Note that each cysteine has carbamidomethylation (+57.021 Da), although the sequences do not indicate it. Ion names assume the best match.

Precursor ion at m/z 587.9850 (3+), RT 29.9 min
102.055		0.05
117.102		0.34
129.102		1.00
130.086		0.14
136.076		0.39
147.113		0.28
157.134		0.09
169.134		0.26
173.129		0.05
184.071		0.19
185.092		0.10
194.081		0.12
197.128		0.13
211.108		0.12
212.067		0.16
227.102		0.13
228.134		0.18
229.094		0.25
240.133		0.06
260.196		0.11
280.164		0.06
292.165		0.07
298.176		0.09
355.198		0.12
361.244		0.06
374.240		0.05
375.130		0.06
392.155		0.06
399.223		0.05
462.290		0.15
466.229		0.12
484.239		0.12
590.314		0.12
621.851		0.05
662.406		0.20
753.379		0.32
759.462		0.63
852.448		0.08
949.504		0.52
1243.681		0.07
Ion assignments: 147.113 -> y1 +K; 260.196 -> y2 +L; 361.244 -> y3 +T; 462.290 -> y4 +T; 662.406 -> y6 +SI; 759.462 -> y7 +P; 621.851 -> y11(2+); 229.094 -> b2 +NN; 392.155 -> b3 +Y; 129.102 -> y1-H2O; 130.086 -> y1-NH3; 212.067 -> b2-NH3; 375.130 -> b3-NH3; 280.164 -> internal-PSI-H2O; 298.176 -> internal-PSI; 355.198 -> internal-KPE; 399.223 -> internal-PSIT; 484.239 -> internal-PEKE; 102.055 -> imm. E; 136.076 -> imm. Y
Proposed sequence: NNYKPEKEPSITTLK
Certainty: 0.99
Mods: none
Chemical formula: C78H128N20O26
Calculated mass: 1760.9309 Da
Source protein: Trypsin domain-containing protein (TPE_2799, S6A5D3)
Location: 355-369
Order not shown by the fragments: P5-E8, S10-I11
Further peaks fit a co-eluting peptide: VQPVYSENLK, charge 2, m/z 588.82; its peaks: 228.134 -> b2; 374.240 -> y3; 590.314 -> y5; 753.379 -> y6; 852.448 -> y7

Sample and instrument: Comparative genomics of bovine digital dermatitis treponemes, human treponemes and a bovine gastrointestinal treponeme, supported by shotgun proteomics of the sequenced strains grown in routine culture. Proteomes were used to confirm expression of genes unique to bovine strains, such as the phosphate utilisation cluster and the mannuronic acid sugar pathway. Sample details: organism: Treponema pedis; material: cell pellet. Enzyme: trypsin. Acquired on Q Exactive.